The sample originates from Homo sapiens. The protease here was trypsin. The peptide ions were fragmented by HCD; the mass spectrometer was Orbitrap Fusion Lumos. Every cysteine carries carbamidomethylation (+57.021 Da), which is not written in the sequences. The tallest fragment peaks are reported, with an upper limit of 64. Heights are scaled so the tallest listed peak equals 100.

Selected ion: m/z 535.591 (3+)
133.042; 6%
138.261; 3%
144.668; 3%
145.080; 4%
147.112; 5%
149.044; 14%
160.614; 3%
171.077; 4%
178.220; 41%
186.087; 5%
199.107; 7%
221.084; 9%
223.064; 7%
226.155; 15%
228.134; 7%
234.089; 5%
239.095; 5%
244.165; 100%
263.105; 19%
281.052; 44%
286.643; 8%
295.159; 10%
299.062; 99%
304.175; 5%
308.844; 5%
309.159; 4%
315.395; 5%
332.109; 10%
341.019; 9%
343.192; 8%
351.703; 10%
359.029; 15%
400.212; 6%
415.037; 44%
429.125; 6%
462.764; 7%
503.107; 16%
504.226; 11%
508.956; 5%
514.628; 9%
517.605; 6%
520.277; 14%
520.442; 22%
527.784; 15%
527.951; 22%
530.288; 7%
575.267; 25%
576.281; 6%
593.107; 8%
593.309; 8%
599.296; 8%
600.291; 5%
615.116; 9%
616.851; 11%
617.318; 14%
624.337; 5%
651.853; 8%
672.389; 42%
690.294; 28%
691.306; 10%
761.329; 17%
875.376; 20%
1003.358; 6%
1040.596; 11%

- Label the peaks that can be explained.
  a(1)+: 133.04
y(1)+: 147.11
y(2)-H2O+: 226.16
a(2)+: 234.09
y(2)+: 244.17
b(4)++: 309.16
int DSE: 332.11
b(3)+: 504.23
y(5)+: 575.27
b(4)-H2O+: 599.30
b(4)-NH3+: 600.29
b(4)+: 617.32
y(6)+: 690.29
y(7)+: 761.33
y(8)+: 875.38

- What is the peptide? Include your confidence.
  {"CTK[GG]IINADSEDPK": "very high, 99%"}

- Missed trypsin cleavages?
  Missed cleavages: none.

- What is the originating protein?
  26S proteasome regulatory subunit 7 (PSMC2, P35998), residues 98 to 110.

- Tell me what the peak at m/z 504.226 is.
  The peak at m/z 504.226 belongs to b(3)+, i.e. the first 3 residues (CTK), charge 1+.